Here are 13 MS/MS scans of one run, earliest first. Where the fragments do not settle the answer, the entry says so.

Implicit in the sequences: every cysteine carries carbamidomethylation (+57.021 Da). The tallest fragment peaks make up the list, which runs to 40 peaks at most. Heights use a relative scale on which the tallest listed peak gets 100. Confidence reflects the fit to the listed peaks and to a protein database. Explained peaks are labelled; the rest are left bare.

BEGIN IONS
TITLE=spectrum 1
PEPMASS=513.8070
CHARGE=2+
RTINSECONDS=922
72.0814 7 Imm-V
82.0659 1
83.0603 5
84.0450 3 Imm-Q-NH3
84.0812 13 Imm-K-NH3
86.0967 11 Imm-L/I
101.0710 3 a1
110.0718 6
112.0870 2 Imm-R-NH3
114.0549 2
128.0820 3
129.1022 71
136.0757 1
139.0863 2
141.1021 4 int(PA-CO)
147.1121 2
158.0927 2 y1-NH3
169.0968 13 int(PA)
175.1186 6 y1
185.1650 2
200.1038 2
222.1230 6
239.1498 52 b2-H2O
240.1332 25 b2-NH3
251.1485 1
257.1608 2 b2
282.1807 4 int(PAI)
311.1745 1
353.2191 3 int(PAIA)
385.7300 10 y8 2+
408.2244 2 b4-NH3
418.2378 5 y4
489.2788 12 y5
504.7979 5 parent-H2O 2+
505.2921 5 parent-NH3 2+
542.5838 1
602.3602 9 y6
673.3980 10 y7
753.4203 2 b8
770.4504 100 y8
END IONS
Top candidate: QKPAIASGVR, near certain
Formula: C44H79N15O13
Monoisotopic mass: 1025.5982 Da
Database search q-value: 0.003

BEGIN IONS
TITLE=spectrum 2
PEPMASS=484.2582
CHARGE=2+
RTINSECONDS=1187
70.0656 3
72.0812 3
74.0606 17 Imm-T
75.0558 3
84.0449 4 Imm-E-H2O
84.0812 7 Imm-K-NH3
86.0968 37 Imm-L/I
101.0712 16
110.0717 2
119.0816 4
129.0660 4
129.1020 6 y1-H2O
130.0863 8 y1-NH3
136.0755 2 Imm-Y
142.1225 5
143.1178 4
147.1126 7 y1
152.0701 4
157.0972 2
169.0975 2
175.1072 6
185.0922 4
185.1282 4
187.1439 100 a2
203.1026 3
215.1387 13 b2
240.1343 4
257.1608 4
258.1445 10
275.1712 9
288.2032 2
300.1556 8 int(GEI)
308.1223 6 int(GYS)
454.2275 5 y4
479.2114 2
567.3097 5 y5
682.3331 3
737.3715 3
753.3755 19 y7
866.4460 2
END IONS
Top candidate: ITGEIGYSK, likely

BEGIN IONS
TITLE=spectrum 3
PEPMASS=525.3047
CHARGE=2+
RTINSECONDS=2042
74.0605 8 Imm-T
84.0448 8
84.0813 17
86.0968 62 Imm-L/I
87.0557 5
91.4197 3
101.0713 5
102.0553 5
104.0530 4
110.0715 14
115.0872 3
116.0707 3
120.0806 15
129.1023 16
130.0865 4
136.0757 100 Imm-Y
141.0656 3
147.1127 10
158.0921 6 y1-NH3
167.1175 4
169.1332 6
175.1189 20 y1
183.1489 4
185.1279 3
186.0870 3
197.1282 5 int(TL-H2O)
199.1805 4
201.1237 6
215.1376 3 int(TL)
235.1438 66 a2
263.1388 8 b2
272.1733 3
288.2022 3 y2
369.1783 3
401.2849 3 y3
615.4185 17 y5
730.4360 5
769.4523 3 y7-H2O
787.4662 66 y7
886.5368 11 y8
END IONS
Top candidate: YVGDTLLLR, near certain
Formula: C48H80N12O14
Monoisotopic mass: 1048.5917 Da
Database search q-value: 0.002

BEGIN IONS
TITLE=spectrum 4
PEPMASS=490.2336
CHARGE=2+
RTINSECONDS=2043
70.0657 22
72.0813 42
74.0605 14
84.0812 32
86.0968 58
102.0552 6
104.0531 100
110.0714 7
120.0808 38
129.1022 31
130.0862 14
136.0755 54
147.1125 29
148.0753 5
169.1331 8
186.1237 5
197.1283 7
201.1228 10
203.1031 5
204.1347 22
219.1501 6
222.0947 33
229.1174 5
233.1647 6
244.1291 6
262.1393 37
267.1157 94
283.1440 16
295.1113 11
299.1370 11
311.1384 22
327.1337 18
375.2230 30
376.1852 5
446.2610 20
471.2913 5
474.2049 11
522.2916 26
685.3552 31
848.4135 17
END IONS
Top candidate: no peptide assigned

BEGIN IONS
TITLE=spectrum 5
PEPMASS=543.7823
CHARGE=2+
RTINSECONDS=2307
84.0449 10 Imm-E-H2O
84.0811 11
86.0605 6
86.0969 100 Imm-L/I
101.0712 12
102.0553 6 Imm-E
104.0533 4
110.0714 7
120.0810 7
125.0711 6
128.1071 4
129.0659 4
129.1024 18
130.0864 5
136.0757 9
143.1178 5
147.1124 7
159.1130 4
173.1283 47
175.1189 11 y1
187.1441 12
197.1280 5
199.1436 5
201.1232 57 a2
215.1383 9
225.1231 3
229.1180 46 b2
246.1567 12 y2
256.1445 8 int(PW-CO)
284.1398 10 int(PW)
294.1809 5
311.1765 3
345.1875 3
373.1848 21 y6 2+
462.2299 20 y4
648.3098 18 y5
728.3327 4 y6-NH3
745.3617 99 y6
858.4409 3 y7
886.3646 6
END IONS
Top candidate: DLIPWSEAR, very likely
Formula: C49H75N13O15
Monoisotopic mass: 1085.5506 Da
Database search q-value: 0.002

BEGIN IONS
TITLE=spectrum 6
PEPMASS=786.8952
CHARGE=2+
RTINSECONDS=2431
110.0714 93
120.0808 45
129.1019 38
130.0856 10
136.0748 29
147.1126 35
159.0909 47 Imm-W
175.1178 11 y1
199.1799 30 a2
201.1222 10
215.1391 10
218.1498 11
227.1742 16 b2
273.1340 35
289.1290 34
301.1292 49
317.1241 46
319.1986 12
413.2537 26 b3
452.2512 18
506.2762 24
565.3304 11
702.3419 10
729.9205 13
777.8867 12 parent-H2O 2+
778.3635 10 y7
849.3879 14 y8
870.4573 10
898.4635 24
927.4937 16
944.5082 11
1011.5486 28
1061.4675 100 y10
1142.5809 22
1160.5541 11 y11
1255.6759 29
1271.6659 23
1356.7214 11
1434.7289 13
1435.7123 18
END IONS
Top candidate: ILWVPDAAATEACR, very likely
Formula: C69H109N19O21S
Monoisotopic mass: 1571.7766 Da
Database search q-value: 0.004
Apparently also in the isolation window: DRDITTPVLMLTAK/2 at m/z 787.43, with 147.1126 [y1] | 218.1498 [y2] | 319.1986 [y3] | 702.3419 [b6] | 898.4635 [b8] | 1011.5486 [b9] | 1142.5809 [b10] | 1255.6759 [b11] | 1356.7214 [b12]

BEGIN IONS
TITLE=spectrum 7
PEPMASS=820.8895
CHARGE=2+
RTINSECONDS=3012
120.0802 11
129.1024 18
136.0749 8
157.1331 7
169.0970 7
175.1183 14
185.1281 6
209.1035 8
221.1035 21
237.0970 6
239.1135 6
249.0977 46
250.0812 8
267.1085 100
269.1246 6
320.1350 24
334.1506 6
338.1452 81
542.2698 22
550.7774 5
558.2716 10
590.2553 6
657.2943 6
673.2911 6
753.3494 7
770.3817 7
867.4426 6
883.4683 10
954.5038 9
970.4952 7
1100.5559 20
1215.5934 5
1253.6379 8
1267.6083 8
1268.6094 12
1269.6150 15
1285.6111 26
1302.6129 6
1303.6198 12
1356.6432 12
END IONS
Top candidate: no peptide assigned

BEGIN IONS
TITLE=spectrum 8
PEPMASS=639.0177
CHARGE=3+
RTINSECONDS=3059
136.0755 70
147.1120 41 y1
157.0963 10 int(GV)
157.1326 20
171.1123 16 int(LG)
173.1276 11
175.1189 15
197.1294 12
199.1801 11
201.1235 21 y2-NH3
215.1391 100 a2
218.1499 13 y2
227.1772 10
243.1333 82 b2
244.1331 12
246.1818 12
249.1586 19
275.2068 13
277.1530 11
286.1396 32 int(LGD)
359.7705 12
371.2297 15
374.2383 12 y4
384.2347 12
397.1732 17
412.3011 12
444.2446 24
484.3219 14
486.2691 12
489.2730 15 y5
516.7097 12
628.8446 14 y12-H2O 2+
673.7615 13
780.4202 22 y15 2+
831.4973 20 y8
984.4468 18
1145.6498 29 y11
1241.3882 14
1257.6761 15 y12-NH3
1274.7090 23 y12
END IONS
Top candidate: IELGDIESNLTKLDGVAK, near certain
Formula: C83H143N21O30
Monoisotopic mass: 1914.0310 Da
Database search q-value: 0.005

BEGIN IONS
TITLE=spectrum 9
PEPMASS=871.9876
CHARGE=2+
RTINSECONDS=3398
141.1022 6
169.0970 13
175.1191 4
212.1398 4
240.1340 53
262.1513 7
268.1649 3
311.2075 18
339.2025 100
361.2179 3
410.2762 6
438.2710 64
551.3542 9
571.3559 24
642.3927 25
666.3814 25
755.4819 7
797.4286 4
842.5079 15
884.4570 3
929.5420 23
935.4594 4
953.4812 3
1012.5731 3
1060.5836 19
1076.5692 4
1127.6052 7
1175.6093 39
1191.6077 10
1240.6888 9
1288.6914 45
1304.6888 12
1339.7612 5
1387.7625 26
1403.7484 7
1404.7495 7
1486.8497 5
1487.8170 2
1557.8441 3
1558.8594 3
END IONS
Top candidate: unknown

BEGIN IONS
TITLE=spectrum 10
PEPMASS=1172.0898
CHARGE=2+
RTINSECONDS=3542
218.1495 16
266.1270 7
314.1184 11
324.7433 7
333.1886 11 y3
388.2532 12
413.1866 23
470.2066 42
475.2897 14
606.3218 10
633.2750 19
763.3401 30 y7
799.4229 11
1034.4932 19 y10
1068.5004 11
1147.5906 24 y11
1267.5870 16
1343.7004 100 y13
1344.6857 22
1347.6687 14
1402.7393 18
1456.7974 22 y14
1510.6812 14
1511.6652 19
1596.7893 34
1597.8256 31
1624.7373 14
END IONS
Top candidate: GLLEEDTELPVLGTIPSMDSAR, very likely
Formula: C100H167N25O37S
Monoisotopic mass: 2342.1675 Da
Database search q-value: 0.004

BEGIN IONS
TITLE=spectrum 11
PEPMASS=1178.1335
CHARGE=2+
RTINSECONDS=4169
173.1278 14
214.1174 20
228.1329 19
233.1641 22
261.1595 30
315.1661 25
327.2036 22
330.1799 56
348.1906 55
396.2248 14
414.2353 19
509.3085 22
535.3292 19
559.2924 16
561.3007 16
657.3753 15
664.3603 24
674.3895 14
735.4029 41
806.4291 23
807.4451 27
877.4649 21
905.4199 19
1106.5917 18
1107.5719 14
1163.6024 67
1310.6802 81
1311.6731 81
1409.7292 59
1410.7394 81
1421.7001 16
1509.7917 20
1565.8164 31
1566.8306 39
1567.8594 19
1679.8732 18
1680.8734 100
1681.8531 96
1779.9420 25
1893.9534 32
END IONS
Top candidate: not identified

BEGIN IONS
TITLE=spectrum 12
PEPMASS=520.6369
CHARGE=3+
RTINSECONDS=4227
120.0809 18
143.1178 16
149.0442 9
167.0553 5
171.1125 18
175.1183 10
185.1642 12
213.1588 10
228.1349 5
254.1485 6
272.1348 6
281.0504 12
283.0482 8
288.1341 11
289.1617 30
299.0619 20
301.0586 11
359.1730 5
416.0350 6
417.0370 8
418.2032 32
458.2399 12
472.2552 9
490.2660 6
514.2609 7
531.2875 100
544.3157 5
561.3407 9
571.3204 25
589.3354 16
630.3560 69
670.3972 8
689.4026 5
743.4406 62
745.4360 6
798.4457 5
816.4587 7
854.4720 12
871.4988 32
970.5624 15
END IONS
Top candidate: unknown

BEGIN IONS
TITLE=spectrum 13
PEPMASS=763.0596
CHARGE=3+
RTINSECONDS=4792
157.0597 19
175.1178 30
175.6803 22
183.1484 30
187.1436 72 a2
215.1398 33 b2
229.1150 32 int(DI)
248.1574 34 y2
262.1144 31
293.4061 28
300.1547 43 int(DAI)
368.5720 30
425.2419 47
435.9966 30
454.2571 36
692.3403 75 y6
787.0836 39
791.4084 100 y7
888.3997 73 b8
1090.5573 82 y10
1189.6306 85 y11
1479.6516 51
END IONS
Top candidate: TLTDDDINPIVDAIVSDLETK, very likely
Formula: C98H163N23O39
Monoisotopic mass: 2286.1479 Da
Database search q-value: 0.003

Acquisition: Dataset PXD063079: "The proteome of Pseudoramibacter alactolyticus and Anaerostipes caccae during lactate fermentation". Organisms in this study: Anaerostipes caccae and Pseudoramibacter alactolyticus. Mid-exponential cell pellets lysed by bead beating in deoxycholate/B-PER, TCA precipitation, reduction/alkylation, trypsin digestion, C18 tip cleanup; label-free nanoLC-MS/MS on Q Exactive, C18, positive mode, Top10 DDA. Sample details: material: cells; time: mid-exponential phase. The protease used was trypsin. Fragment spectra were generated by HCD and measured on Q Exactive.